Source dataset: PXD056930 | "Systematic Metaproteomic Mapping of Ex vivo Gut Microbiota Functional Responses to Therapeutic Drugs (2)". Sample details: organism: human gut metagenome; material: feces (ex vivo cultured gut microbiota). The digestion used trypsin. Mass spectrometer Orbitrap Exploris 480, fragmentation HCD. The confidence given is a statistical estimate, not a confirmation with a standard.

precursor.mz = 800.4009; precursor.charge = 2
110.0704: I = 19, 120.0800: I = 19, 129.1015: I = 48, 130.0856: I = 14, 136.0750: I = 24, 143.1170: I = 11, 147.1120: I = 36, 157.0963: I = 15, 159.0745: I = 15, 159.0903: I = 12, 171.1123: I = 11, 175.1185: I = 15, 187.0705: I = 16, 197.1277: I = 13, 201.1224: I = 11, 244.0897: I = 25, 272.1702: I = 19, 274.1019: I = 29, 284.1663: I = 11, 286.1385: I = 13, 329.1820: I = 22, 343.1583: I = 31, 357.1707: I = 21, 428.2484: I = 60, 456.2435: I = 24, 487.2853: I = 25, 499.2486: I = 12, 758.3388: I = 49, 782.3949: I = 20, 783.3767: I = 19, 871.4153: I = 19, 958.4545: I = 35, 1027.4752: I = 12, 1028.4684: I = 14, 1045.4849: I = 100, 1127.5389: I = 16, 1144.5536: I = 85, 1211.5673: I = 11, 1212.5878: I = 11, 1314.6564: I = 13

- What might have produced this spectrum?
  VGEGIVSSIGSSENHK
Reliability: confident

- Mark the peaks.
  {"110.07": "immonium H", "129.10": "a2", "130.09": "y1-NH3", "143.12": "internal GI-CO", "147.11": "y1", "157.10": "b2", "159.07": "internal GE-CO", "171.11": "internal GI", "187.07": "internal GE", "201.12": "internal SI", "244.09": "internal EN", "286.14": "b3", "343.16": "b4", "428.25": "a5", "456.24": "b5", "758.34": "y7", "871.42": "y8", "958.45": "y9", "1027.48": "y10-H2O", "1045.48": "y10", "1144.55": "y11", "1314.66": "y13"}